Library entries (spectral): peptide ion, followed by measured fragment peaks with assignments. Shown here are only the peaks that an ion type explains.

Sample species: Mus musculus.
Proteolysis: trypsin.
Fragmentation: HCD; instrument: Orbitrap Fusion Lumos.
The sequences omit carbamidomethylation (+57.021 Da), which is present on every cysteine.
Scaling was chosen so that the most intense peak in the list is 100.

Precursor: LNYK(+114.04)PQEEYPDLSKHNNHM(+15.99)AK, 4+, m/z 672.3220
211.107 , 11 <b2-NH3>;
226.117 , 16 <int PQ>;
228.134 , 31 <b2>;
355.158 , 14 <int PQE>;
365.184 , 14 <y3>;
406.208 , 14 <int YK(+114.04)>;
469.898 , 28 <y12³⁺>;
484.202 , 18 <int PQEE>;
520.250 , 13 <int NYK(+114.04)>;
598.300 , 13 <y10²⁺>;
598.805 , 13 <y10²⁺ 13C>;
599.305 , 14 <y10²⁺ 13C2>;
616.303 , 13 <b4-NH3>;
633.334 , 19 <b4>;
640.299 , 9 <b9²⁺>;
655.816 , 15 <y11²⁺>;
656.323 , 15 <parent-CH4SO⁴⁺>;
695.343 , 10 <y12-H2O²⁺>;
704.340 , 100 <y12²⁺>;
766.020 , 12 <y18³⁺>;
785.877 , 24 <y13²⁺>;
850.391 , 16 <y14²⁺>;
867.384 , 16 <y7>;
914.923 , 19 <y15²⁺>;
995.471 , 28 <y8>;
1027.474 , 49 <y17²⁺>
Estimated probability: 99%

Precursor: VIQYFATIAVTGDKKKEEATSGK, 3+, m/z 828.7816
185.164 , 68 <a2>;
213.159 , 24 <b2>;
242.150 , 15 <int IQ>;
264.134 , 14 <int QY-CO>;
291.166 , 10 <y3>;
292.128 , 11 <int QY>;
311.138 , 6 <int YF>;
341.219 , 37 <b3>;
392.215 , 10 <y4>;
439.197 , 8 <int QYF>;
463.251 , 7 <y5>;
504.284 , 8 <b4>;
553.313 , 6 <y10²⁺>;
592.291 , 8 <y6>;
689.863 , 14 <y13²⁺>;
721.336 , 10 <y7>;
739.395 , 15 <y14²⁺>;
774.918 , 35 <y15²⁺>;
831.450 , 23 <y16²⁺>;
849.434 , 16 <y8>;
872.979 , 5 <y17-H2O²⁺>;
881.980 , 42 <y17²⁺>;
908.492 , 10 <y18-H2O²⁺>;
917.499 , 66 <y18²⁺>;
977.520 , 12 <y9>;
982.031 , 9 <y19-H2O²⁺>;
982.523 , 13 <y19-NH3²⁺>;
991.032 , 94 <y19²⁺>;
1063.555 , 16 <y20-H2O²⁺>;
1072.558 , 100 <y20²⁺>;
1105.614 , 20 <y10>;
1128.085 , 44 <y21-NH3²⁺>;
1136.582 , 49 <y21²⁺>;
1220.651 , 8 <y11>;
1277.673 , 21 <y12>;
1360.704 , 5 <y13-H2O>;
1378.725 , 38 <y13>;
1379.711 , 23 <b13>;
1477.785 , 19 <y14>;
1548.815 , 32 <y15>;
1661.908 , 7 <y16>;
1762.932 , 5 <y17>
Estimated probability: 99%

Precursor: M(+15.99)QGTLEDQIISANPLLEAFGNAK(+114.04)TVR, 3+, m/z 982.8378
175.118 , 12 <y1>;
183.149 , 14 <int PL-CO>;
211.143 , 15 <int PL>;
212.102 , 14 <b2-CH4SO>;
273.120 , 13 <int SAN>;
276.102 , 15 <b2>;
325.188 , 10 <int NPL>;
375.233 , 13 <y3>;
416.160 , 11 <b4-H2O>;
453.271 , 14 <int PLLE>;
529.246 , 10 <b5-H2O>;
617.376 , 8 <y4>;
676.297 , 13 <b6>;
688.406 , 10 <y5>;
765.426 , 17 <y13²⁺>;
791.337 , 11 <b7>;
802.453 , 18 <y6>;
859.470 , 88 <y7>;
901.386 , 11 <b8-H2O>;
919.385 , 32 <b8>;
968.463 , 9 <b9-CH4SO>;
1006.540 , 94 <y8>;
1014.468 , 16 <b9-H2O>;
1032.468 , 44 <b9>;
1077.574 , 83 <y9>;
1127.545 , 11 <b10-H2O>;
1145.550 , 33 <b10>;
1188.597 , 9 <y10-H2O>;
1189.594 , 15 <y10-NH3>;
1206.613 , 100 <y10>;
1285.611 , 11 <b12-H2O>;
1302.667 , 9 <y11-NH3>;
1303.613 , 12 <b12>;
1319.704 , 64 <y11>;
1400.657 , 10 <b13-NH3>;
1417.671 , 24 <b13>;
1529.841 , 66 <y13>;
1643.876 , 17 <y14>;
1801.935 , 12 <y16>
Estimated probability: 99%

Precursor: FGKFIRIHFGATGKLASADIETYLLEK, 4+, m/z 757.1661
186.123 , 32 <int GK>;
258.145 , 30 <y2-H2O>;
276.154 , 30 <y2>;
389.238 , 42 <y3>;
480.260 , 17 <b4>;
500.298 , 48 <b8²⁺>;
502.323 , 35 <y4>;
573.830 , 28 <b9²⁺>;
602.343 , 25 <b10²⁺>;
637.862 , 22 <b11²⁺>;
665.385 , 29 <y5>;
673.371 , 55 <b19³⁺>;
707.894 , 17 <b13-H2O²⁺>;
716.895 , 34 <b13²⁺>;
717.394 , 36 <b13²⁺ 13C>;
752.915 , 17 <parent-NH3⁴⁺>;
753.167 , 25 <parent-NH3⁴⁺ 13C>;
766.433 , 83 <y6>;
780.942 , 63 <b14²⁺>;
787.757 , 20 <b22³⁺>;
828.470 , 16 <b15-H2O²⁺>;
828.978 , 23 <b15-NH3²⁺>;
837.483 , 23 <b15²⁺>;
872.998 , 18 <b16²⁺>;
895.475 , 100 <y7>;
898.496 , 16 <y24³⁺>;
940.510 , 17 <y18²⁺>;
941.006 , 23 <y18²⁺ 13C>;
999.587 , 36 <b8>;
1008.553 , 53 <y8>;
1009.556 , 82 <b19²⁺>;
1123.581 , 84 <y9>;
1146.648 , 16 <b9>;
1172.144 , 18 <b22-H2O²⁺>;
1172.627 , 21 <b22-NH3²⁺>;
1181.152 , 17 <b22²⁺>;
1194.624 , 46 <y10>;
1263.661 , 31 <y11-H2O>;
1281.651 , 71 <y11>;
1352.688 , 52 <y12>;
1465.782 , 17 <y13>
Estimated probability: 99%

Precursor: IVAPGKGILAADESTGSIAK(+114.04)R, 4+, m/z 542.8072
175.118 , 17 <y1>;
185.164 , 90 <a2>;
213.159 , 56 <b2>;
284.196 , 15 <b3>;
417.257 , 19 <y2>;
488.293 , 79 <y3>;
566.365 , 9 <b6>;
601.377 , 35 <y4>;
629.008 , 14 <y18³⁺>;
745.427 , 100 <y6>;
846.475 , 45 <y7>;
933.508 , 35 <y8>
Estimated probability: 99%

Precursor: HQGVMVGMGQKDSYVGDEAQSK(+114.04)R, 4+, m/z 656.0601
173.055 , 8 <int GD>;
175.118 , 14 <y1>;
245.075 , 8 <int DE>;
249.098 , 9 <b2-NH3>;
266.124 , 23 <b2>;
272.123 , 7 <int VGD>;
302.098 , 11 <int GDE>;
307.672 , 6 <y4-H2O²⁺>;
308.163 , 10 <y4-NH3²⁺>;
352.195 , 7 <y5²⁺>;
355.172 , 5 <b7²⁺>;
407.709 , 8 <y6-H2O²⁺>;
417.256 , 12 <y2>;
422.213 , 23 <b4>;
494.228 , 6 <y8-NH3²⁺>;
502.739 , 8 <y8²⁺>;
504.288 , 89 <y3>;
553.255 , 39 <b5>;
614.333 , 10 <y4-H2O>;
615.319 , 15 <y4-NH3>;
624.326 , 7 <a6>;
632.344 , 100 <y4>;
634.799 , 15 <b12²⁺>;
652.323 , 49 <b6>;
669.308 , 10 <b13-H2O²⁺>;
678.310 , 36 <b13²⁺>;
686.351 , 9 <y5-NH3>;
703.381 , 70 <y5>;
709.341 , 35 <b7>;
750.840 , 14 <b14-H2O²⁺>;
751.341 , 14 <b14-H2O²⁺ 13C>;
759.843 , 49 <b14²⁺>;
809.379 , 20 <b15²⁺>;
814.412 , 11 <y6-H2O>;
832.423 , 25 <y6>;
840.380 , 27 <b8>;
891.427 , 11 <y15²⁺>;
895.402 , 61 <b17²⁺>;
947.447 , 20 <y7>;
959.926 , 15 <b18²⁺>;
985.452 , 11 <y17²⁺>;
987.448 , 13 <y8-NH3>;
1004.477 , 71 <y8>;
1025.461 , 27 <b10>;
1103.541 , 9 <y9>
Estimated probability: 99%